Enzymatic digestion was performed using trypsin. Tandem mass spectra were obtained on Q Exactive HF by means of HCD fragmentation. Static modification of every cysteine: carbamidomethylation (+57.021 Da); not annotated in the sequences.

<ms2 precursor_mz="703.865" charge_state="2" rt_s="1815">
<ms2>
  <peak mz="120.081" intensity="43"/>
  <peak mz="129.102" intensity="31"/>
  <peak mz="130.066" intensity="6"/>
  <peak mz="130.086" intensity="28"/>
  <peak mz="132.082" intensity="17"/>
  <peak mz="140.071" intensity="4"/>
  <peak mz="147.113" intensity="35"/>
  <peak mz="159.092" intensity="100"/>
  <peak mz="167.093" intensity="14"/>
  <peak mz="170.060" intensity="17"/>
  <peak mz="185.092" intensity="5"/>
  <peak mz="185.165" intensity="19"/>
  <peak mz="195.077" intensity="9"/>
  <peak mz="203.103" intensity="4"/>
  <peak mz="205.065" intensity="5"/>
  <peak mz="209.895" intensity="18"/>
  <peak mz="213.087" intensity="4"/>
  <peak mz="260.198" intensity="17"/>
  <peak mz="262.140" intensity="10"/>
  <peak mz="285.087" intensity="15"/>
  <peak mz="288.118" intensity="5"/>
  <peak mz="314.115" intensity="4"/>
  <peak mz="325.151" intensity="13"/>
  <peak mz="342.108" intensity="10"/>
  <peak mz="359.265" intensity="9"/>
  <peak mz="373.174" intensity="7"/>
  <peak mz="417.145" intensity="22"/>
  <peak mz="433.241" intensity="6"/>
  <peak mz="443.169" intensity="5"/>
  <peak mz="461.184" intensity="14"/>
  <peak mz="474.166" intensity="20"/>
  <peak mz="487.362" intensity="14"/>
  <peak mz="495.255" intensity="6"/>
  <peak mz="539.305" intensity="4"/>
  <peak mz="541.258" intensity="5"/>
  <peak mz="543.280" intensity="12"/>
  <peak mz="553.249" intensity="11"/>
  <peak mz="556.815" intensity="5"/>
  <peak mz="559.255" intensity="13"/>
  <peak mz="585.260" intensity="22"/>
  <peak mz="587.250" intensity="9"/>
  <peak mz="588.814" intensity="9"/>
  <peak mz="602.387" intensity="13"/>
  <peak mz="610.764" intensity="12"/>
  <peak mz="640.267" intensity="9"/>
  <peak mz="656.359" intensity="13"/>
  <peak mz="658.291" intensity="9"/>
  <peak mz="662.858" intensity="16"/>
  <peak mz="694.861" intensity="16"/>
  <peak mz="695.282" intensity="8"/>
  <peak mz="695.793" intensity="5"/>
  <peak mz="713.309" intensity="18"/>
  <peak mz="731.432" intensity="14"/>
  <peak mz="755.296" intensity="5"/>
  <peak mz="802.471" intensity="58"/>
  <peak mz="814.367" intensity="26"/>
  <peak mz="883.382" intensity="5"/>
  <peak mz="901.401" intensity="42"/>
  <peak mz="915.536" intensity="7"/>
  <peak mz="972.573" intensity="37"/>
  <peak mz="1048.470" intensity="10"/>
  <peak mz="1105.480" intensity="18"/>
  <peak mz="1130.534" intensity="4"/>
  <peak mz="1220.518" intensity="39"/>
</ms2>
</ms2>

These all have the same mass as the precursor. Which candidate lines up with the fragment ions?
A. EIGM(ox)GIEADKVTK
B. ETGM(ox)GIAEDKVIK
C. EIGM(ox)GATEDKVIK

Answer: B
The matched b and y ions number 1 for A, 11 for B and 7 for C.

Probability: 99%
Assignments: [(129.10, "y1-H2O"), (130.09, "y1-NH3"), (147.11, "y1"), (203.10, "a2"), (213.09, "b2-H2O"), (260.20, "y2"), (288.12, "b3"), (359.27, "y3"), (373.17, "int(EDK)"), (417.15, "b4-H2O"), (474.17, "b5-H2O"), (487.36, "y4"), (587.25, "b6-H2O"), (588.81, "y11++"), (602.39, "y5"), (658.29, "b7-H2O"), (694.86, "precursor-H2O++"), (731.43, "y6"), (802.47, "y7"), (972.57, "y9"), (1048.47, "b10")]